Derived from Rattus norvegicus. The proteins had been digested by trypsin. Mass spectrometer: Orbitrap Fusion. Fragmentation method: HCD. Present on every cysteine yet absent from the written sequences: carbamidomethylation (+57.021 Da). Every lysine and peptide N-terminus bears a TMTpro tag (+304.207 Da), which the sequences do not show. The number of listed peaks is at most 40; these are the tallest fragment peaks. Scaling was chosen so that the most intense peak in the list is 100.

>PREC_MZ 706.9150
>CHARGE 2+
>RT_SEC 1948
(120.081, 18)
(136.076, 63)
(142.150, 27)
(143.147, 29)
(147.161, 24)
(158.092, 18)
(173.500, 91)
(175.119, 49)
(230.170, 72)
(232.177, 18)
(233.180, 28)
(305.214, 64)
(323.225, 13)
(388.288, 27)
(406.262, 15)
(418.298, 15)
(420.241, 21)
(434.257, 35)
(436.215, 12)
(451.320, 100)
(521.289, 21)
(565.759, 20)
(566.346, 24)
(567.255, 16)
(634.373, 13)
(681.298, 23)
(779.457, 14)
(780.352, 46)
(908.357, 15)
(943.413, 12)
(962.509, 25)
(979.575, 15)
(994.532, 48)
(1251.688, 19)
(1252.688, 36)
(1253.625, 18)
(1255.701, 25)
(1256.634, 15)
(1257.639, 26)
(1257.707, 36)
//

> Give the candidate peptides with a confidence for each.
1) ESLGGVDK: highly likely

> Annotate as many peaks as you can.
305.21 is intact tag; 406.26 is a1; 434.26 is b1; 451.32 is y1; 521.29 is b2; 566.35 is y2; 634.37 is b3; 779.46 is y5; 962.51 is b7; 979.58 is y7

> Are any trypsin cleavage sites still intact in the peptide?
No.